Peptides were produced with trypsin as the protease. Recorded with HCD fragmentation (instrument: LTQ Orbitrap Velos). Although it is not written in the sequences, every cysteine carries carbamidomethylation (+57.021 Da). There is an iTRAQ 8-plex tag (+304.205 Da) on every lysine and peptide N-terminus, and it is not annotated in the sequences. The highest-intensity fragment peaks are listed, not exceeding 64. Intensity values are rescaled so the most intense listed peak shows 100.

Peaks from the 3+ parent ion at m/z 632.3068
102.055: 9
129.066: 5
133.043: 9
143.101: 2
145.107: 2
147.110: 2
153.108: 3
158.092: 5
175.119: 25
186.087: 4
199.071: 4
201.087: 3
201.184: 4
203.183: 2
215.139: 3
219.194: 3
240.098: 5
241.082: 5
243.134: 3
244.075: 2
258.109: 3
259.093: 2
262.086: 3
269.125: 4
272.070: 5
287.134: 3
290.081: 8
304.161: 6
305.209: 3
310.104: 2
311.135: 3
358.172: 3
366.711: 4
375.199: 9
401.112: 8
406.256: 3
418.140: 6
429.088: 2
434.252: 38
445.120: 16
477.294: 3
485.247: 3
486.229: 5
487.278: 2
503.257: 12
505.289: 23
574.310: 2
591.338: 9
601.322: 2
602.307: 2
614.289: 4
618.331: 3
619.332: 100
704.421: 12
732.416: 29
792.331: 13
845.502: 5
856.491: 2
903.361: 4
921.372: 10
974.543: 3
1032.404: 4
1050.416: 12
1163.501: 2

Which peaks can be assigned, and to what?
y1 +R = 175.119 | y2 +E = 304.161 | y3 +A = 375.199 | y4 +Q = 503.257 | y6 +CE = 792.331 | y7 +E = 921.372 | y8 +E = 1050.416 | y9 +L = 1163.501 | b1 +E = 434.252 | b2 +A = 505.289 | b3 +N = 619.332 | b4 +L = 732.416 | b5 +L = 845.502 | b6 +E = 974.543 | y1-NH3 = 158.092 | y2-NH3 = 287.134 | y3-NH3 = 358.172 | y4-H2O = 485.247 | y4-NH3 = 486.229 | y5-H2O = 614.289 | y7-H2O = 903.361 | y8-H2O = 1032.404 | b2-H2O = 487.278 | b3-H2O = 601.322 | b3-NH3 = 602.307 | a1 = 406.256 | a2 = 477.294 | a3 = 591.338 | a4 = 704.421 | int. AN = 186.087 | int. AE = 201.087 | int. LE-CO = 215.139 | int. EQ-H2O = 240.098 | int. EE-H2O = 241.082 | int. LE = 243.134 | int. EQ = 258.109 | int. EE = 259.093 | int. EC-CO = 262.086 | int. EC-H2O = 272.070 | int. EC = 290.081 | int. CEQ = 418.140 | imm E = 102.055 | imm C(cam) = 133.043 | whole tag = 305.209

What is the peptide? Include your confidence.
EANLLEECEQAER, 0.99

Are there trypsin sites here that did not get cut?
No.

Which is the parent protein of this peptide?
ERO1-like protein alpha (Ero1a, Q8R4A1, Rattus norvegicus), residues 123 to 135.